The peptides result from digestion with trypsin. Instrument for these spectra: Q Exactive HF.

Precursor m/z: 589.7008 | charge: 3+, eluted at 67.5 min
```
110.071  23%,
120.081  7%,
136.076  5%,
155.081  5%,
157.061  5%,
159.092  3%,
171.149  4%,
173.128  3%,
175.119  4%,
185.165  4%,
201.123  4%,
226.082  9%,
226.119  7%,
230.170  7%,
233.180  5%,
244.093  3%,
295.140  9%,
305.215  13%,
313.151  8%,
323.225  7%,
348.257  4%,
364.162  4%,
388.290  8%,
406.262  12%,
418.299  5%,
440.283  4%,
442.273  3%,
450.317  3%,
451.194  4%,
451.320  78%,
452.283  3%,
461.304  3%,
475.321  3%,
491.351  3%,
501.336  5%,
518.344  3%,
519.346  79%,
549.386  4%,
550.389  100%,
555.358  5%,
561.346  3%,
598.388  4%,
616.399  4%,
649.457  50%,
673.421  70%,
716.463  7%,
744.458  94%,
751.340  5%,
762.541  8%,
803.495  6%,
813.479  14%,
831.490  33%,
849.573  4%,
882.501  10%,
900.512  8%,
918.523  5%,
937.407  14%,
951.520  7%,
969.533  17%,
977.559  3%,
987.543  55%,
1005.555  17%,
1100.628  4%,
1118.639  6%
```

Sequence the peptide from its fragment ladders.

The uncharged mass of the precursor at m/z 589.7008 (3+) is 1766.081 Da.

The y ions, taken from the C-terminus, build up from water plus a proton (19.018):
y1 451.320: +432.302 = K(+304.21)
y2 550.389: +99.069 = V
y3 649.457: +99.068 = V
y4 762.541: +113.084 = L/I
y5 849.573: +87.032 = S
From the last y ion to the intact peptide (MH+): 917.51 = a stretch that the mass alone does not identify

In the b series, reading runs from the N-terminus and begins at a proton (1.007):
b1 406.262: +405.255 = T with the terminal +304.21
b2 519.346: +113.084 = L/I
b3 616.399: +97.053 = P
b4 673.421: +57.022 = G
b5 744.458: +71.037 = A
b6 831.490: +87.032 = S
b7 918.523: +87.033 = S
b8 1005.555: +87.032 = S
b9 1118.639: +113.084 = L/I
Between the last b ion and the whole peptide (MH+ - H2O): 630.44 = a stretch that the mass alone does not identify

The match is the peptide [+304.2071]-TLPGASSSLVVK[+304.2071]. Its calculated mass is 1766.080 Da. Caveat: nothing in these steps tells L from I.

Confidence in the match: confident, 99%
Ion assignments:
451.320,y1
550.389,y2
649.457,y3
762.541,y4
849.573,y5
406.262,b1
519.346,b2
616.399,b3
673.421,b4
744.458,b5
831.490,b6
918.523,b7
1005.555,b8
1118.639,b9
501.336,b2-H2O
598.388,b3-H2O
813.479,b6-H2O
900.512,b7-H2O
987.543,b8-H2O
1100.628,b9-H2O
491.351,a2
716.463,a5
803.495,a6
977.559,a8
155.081,int(PG)
173.128,int(SL-CO)
201.123,int(SL)
226.119,int(PGA)
313.151,int(PGAS)
305.215,intact tag